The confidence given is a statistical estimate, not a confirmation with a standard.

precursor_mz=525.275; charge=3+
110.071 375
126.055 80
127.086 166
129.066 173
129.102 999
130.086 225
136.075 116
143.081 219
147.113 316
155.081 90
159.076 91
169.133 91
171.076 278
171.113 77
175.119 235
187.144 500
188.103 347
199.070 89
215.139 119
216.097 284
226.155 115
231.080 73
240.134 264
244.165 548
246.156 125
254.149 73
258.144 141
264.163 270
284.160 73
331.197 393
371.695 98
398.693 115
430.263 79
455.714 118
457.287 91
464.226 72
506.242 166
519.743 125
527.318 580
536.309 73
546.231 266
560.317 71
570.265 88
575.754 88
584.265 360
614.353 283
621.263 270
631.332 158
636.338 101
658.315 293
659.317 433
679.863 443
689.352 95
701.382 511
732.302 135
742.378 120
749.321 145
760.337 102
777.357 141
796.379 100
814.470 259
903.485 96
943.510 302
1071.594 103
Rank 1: NTSAEKELSSPVSPK
Match confidence: 99%
Theoretical neutral mass: 1572.7995 Da
Measured neutral mass: 1572.803 Da
Peak labels:
- 147.11: y1 +K
- 244.17: y2 +P
- 331.20: y3 +S
- 430.26: y4 +V
- 527.32: y5 +P
- 264.16: y5++
- 614.35: y6 +S
- 701.38: y7 +S
- 814.47: y8 +L
- 943.51: y9 +E
- 1071.59: y10 +K
- 536.31: y10++
- 636.34: y12++ +AE
- 679.86: y13++ +S
- 216.10: b2 +NT
- 760.34: b7
- 129.10: y1-H2O
- 130.09: y1-NH3
- 226.16: y2-H2O
- 199.07: b2-NH3
- 188.10: a2
- 284.16: internal SPV

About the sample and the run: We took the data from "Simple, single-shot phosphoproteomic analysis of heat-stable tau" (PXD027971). The study covers Macaca mulatta and Rattus norvegicus. Experimental condition: material: dorsolateral prefrontal cortex; time: 25.3 years of age; age group: aged; extract: heat-stable fraction, total lysate (unenriched). Proteolytic enzyme: trypsin. Data were collected on Q Exactive.